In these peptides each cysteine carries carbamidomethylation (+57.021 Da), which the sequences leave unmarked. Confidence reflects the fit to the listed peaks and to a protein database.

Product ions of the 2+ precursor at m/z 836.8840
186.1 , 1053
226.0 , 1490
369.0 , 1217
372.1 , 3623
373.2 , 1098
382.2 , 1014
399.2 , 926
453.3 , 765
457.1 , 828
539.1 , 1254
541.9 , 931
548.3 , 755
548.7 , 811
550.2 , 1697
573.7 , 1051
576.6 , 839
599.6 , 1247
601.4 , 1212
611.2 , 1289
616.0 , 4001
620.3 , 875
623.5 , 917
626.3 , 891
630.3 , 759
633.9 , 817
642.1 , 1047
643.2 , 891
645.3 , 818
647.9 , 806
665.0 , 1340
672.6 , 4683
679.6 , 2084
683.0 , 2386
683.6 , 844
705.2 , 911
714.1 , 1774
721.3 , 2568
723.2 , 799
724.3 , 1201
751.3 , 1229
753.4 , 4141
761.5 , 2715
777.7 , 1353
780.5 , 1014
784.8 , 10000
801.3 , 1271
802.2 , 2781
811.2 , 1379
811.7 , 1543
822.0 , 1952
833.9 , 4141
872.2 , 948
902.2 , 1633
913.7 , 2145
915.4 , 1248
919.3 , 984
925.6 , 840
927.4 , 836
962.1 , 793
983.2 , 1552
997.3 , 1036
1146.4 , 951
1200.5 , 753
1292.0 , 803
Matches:
  ANVNEMVNNAEDPQK (prob. 99%)
Share of listed intensity explained: 17%
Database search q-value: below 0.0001
From protein: Phage shock protein A, PspA (Tery_4081, Q10XD4)
Location: 13-27
Organism: Trichodesmium erythraeum
Measured neutral mass: 1671.753 Da
Order not fixed by the main ion series: A1-N2, V3-N4, E5-V7, N9-A10, E11-D12, P13-K15
What each peak is: 186.1 b2, 372.1 y3, 373.2 y3 M+1, 382.2 b4-NH3, 399.2 b4, 616.0 y5, 642.1 b6-NH3, 801.3 y7, 872.2 b8, 915.4 y8, 997.3 y9-NH3

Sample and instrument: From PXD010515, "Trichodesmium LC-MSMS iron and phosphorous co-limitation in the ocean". Species: Trichodesmium erythraeum IMS101. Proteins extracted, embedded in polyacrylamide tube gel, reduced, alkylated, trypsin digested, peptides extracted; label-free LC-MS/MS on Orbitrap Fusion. The sample: strain: IMS101. Proteolysis was carried out with trypsin. For these measurements the instrument was Orbitrap Fusion. Low-resolution MS/MS; allow 0.5 m/z on fragment masses.